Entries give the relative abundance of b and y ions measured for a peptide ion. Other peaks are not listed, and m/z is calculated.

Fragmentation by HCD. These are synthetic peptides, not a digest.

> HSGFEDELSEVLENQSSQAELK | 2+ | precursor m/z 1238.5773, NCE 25
147.113/19 [y_1]
225.098/44 [b_2]
260.197/34 [y_2]
389.239/22 [y_3]
429.188/22 [b_4]
460.277/28 [y_4]
558.231/19 [b_5]
588.335/22 [y_5]
673.258/47 [b_6]
675.367/19 [y_6]
762.399/25 [y_7]
802.300/22 [b_7]
890.458/19 [y_8]
915.384/62 [b_8]
1002.416/22 [b_9]
1004.501/53 [y_9]
1108.983/19 [b_20(2+)]
1126.532/22 [y_20(2+)]
1131.459/44 [b_10]
1133.543/56 [y_10]
1165.525/22 [b_21(2+)]
1170.048/25 [y_21(2+)]
1246.627/100 [y_11]
1343.611/72 [b_12]
1345.696/44 [y_12]
1472.654/44 [b_13]
1474.738/22 [y_13]
1561.770/28 [y_14]
1674.854/19 [y_15]
1803.897/16 [y_16]

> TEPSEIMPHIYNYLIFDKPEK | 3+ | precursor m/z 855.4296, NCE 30
147.113/13 [y_1]
231.098/66 [b_2]
373.208/83 [y_3]
438.745/4 [y_7(2+)]
501.303/60 [y_4]
616.330/17 [y_5]
715.372/13 [y_11(2+)]
763.398/55 [y_6]
788.361/6 [b_13(2+)]
840.443/19 [y_13(2+)]
876.483/53 [y_7]
888.970/100 [y_14(2+)]
901.445/7 [b_15(2+)]
954.490/29 [y_15(2+)]
989.567/28 [y_8]
1011.032/18 [y_16(2+)]
1075.553/24 [y_17(2+)]
1119.069/47 [y_18(2+)]
1152.630/7 [y_9]
1167.596/51 [y_19(2+)]
1266.673/16 [y_10]
1429.736/27 [y_11]
1542.820/14 [y_12]

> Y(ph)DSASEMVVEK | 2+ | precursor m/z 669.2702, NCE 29
147.113/42 [y_1]
359.064/29 [b_2]
375.224/38 [y_3]
446.096/15 [b_3]
605.333/41 [y_5]
734.375/13 [y_6]
821.407/100 [y_7]
892.444/31 [y_8]
979.477/66 [y_9]
1094.503/13 [y_10]

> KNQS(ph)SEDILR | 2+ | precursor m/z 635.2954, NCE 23
175.119/52 [y_1]
243.145/27 [b_2]
288.203/37 [y_2]
371.204/20 [b_3]
401.287/100 [y_3]
516.314/32 [y_4]
538.202/11 [b_4]
571.248/70 [y_9(2+)]
645.357/12 [y_5]
732.389/80 [y_6]
754.277/23 [b_6]
869.304/79 [b_7]
899.387/30 [y_7]
982.388/24 [b_8]
1027.446/18 [y_8]
1095.472/37 [b_9]
1141.489/92 [y_9]

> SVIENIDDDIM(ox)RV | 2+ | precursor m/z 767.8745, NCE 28
187.108/47 [b_2]
274.187/10 [y_2]
300.192/25 [b_3]
429.234/8 [b_4]
534.307/15 [y_4]
543.277/15 [b_5]
618.282/11 [y_10(2+)]
649.334/11 [y_5]
656.361/16 [b_6]
674.824/29 [y_11(2+)]
764.361/23 [y_6]
879.388/100 [y_7]
992.472/23 [y_8]
1106.515/53 [y_9]
1235.557/45 [y_10]
1348.641/16 [y_11]